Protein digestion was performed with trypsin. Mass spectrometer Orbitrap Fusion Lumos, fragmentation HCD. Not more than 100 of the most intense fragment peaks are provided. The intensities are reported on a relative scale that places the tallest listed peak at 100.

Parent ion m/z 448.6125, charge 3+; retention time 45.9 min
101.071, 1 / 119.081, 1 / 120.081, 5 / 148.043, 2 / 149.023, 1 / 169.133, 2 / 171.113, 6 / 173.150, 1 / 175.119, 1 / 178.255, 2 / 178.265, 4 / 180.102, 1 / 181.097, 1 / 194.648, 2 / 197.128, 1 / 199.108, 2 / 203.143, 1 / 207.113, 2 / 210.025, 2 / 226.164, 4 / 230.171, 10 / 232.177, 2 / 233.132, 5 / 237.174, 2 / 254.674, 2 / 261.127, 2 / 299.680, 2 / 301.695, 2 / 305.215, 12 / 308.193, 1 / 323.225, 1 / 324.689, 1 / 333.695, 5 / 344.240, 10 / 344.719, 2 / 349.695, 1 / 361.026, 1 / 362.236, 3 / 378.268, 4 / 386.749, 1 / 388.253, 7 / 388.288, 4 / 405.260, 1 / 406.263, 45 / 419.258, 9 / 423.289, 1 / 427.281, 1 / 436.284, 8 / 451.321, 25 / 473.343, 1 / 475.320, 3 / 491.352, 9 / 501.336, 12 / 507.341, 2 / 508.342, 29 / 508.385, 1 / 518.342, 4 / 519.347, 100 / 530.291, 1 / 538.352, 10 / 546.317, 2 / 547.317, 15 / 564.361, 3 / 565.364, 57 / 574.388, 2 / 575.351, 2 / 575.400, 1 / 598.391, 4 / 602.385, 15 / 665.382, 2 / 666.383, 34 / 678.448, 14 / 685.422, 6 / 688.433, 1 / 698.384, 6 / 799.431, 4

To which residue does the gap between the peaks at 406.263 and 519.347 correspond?
That is a gap of 113.084, so it matches leucine or isoleucine (L/I) (residue mass 113.084).

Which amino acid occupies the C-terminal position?
It is lysine (K).

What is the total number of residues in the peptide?
Peptide length = 7 residues.

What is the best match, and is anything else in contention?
{"(+304.21)-TIM(+15.99)IGGK(+304.21)": "confident"}

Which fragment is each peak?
{"171.113": "int. IG", "226.164": "y1++", "233.132": "int. IM(+15.99)-CO", "254.674": "y2++", "261.127": "int. IM(+15.99)", "305.215": "tag ion", "378.268": "a1", "406.263": "b1", "427.281": "p-CH4SO+++", "451.321": "y1", "491.352": "a2", "501.336": "b2-H2O", "508.342": "y2", "519.347": "b2", "565.364": "y3", "602.385": "b3-CH4SO", "666.383": "b3", "678.448": "y4"}

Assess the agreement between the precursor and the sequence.
Error in ppm: +1.3 (calculated m/z 448.6119).